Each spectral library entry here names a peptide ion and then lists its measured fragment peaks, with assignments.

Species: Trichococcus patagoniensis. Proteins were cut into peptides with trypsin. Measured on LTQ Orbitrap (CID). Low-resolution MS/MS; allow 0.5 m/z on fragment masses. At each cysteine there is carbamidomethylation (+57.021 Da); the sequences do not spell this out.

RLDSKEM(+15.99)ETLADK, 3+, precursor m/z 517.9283
356.2	57	b6-H2O 2+
378.0	57	?
385.2	271	b3
406.7	80	?
412.4	86	y7 2+
422.0	48	?
438.6	54	b7 2+
446.1	71	y4
467.9	51	?
478.5	42	?
490.6	133	?
496.6	515	?
497.8	53	?
502.4	60	?
503.1	106	b8 2+
508.0	47	?
509.2	52	?
535.6	45	?
536.8	137	?
544.9	62	?
547.2	76	y5
552.4	72	?
584.3	303	y10 2+
600.3	61	b5
610.4	117	b10 2+
613.9	47	?
632.1	61	?
636.7	77	b11-H2O 2+
645.6	157	b11 2+
667.8	44	?
671.6	41	?
689.1	81	y12-H2O 2+
694.6	213	b12-H2O 2+ or b12-NH3 2+
698.4	87	y12 2+
703.2	999	b12 2+
712.1	63	?
729.3	60	b6
746.9	46	?
870.3	48	?
1076.7	45	?
Posterior probability: 99%

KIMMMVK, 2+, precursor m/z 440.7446
129.1	89	y1-H2O
147.2	32	y1
197.0	23	?
224.8	40	?
242.1	15	?
246.3	13	?
323.7	13	?
356.2	11	?
405.0	13	?
407.6	17	?
430.9	18	?
432.3	999	?
433.4	25	?
434.0	12	?
434.8	12	?
473.7	11	?
474.4	17	?
493.1	19	?
500.1	21	?
502.9	11	?
508.1	46	y4
512.6	27	?
544.7	12	?
545.7	17	?
550.4	11	?
594.4	16	?
603.1	15	?
607.2	14	?
618.1	29	b5-NH3
635.2	38	b5
639.1	434	y5
640.3	22	y5 iso1
706.3	13	?
717.2	26	b6-NH3
733.6	17	?
734.3	161	b6
736.4	18	?
752.1	626	y6
753.2	30	y6 iso1
762.3	19	?
Posterior probability: 99%

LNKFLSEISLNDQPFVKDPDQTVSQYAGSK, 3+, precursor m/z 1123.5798
740.3	106	y7
762.6	224	?
832.3	108	b7
934.1	369	y17 2+
945.3	242	b8
989.5	800	?
997.8	195	y18 2+
998.4	119	?
1036.3	141	b18-NH3 2+ or b18-H2O 2+
1045.3	999	b18 2+
1047.9	252	y28 3+
1055.3	94	y19 2+
1068.2	269	y10
1111.8	110	?
1112.5	235	y20 2+
1144.3	95	?
1150.9	201	b20 2+
1151.7	99	?
1169.2	149	y21 2+
1212.3	507	y22 2+
1213.2	349	?
1215.4	91	b21 2+
1269.2	460	y23 2+
1280.3	971	y12
1281.4	218	y12 iso1
1333.6	208	y24 2+
1368.3	115	?
1374.5	454	b12
1375.5	127	b12 iso1
1376.9	703	y25 2+
1377.8	472	?
1395.2	293	y13
1433.3	446	y26 2+
1434.0	273	?
1502.6	261	b13
1507.0	657	y27 2+
1507.8	481	?
1523.5	143	y14
1571.3	102	y28 2+
1845.6	118	b16
Posterior probability: 99%

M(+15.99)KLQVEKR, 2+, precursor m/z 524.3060
175.3	37	?
276.3	62	b2
303.2	171	y2
372.3	32	b3-NH3
389.1	92	b3
432.3	33	y3
449.4	32	?
450.8	36	y7 2+
456.3	33	?
469.8	56	?
474.0	40	?
475.6	36	?
478.5	34	?
481.6	37	?
483.7	33	?
492.4	999	?
500.1	38	b4-NH3
501.3	33	?
502.3	48	?
503.7	34	?
506.2	80	?
514.5	55	?
515.4	205	p-H2O 2+
516.4	41	?
517.4	38	?
531.2	56	y4
544.2	35	?
615.8	44	?
628.9	48	?
636.5	33	?
643.4	47	?
659.5	154	y5
681.3	37	?
726.7	42	?
744.7	33	?
745.4	152	b6
746.3	85	b6 iso1
772.3	115	y6
773.2	63	y6 iso1
872.8	41	?
Posterior probability: 99%